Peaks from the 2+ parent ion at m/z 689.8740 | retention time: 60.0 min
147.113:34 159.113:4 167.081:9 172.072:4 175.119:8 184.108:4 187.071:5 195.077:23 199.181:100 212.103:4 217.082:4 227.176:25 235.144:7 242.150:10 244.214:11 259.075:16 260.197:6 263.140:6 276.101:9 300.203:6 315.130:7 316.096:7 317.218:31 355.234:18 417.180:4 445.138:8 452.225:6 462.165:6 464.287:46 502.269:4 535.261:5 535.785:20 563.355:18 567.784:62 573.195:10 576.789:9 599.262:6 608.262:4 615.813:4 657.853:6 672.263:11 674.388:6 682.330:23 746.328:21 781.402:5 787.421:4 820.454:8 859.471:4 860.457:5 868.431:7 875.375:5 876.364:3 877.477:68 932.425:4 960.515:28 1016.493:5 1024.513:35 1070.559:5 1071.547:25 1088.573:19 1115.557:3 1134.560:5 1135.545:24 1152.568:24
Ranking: {"LIQM[+15.9949]GEQVFGIK": "confident"}
PTMs: oxidation on M4
Chemical formula: C62H103N15O18S
Calculated monoisotopic mass: 1377.7326 Da
Share of listed intensity explained: 67%
Cleavages seen: 9 of 11
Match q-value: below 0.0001
From protein: NADP-dependent alcohol dehydrogenase 3 (ADH3, Q24857)
Position in protein: 308-319
Observed mass: 1377.733 Da
Residues whose order the peaks leave open: E6-Q7
Peak identities:
- 147.113: y1
- 260.197: y2
- 317.218: y3
- 464.287: y4
- 563.355: y5
- 820.454: y7
- 877.477: y8
- 1024.513: y9
- 1152.568: y10
- 576.789: y10++
- 227.176: b2
- 355.234: b3
- 502.269: b4
- 674.388: y6-NH3
- 859.471: y8-H2O
- 860.457: y8-NH3
- 960.515: y9-CH4SO
- 1088.573: y10-CH4SO
- 1134.560: y10-H2O
- 1135.545: y10-NH3
- 567.784: y10-H2O++
- 199.181: a2
- 187.071: int. GE
- 242.150: int. IQ
- 276.101: int. QM[+15.9949]
- 315.130: int. GEQ
- 462.165: int. QM[+15.9949]GE

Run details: Biological source: Entamoeba histolytica HM-1:IMSS. Recorded for this sample: strain: HM-1:IMSS; material: trophozoites; genotype: HA-EhRacM overexpression; treatment: DSP crosslinking; medium: BIS medium; extract: anti-HA co-immunoprecipitation eluate. enzyme=trypsin. These spectra were measured on Orbitrap Fusion Lumos.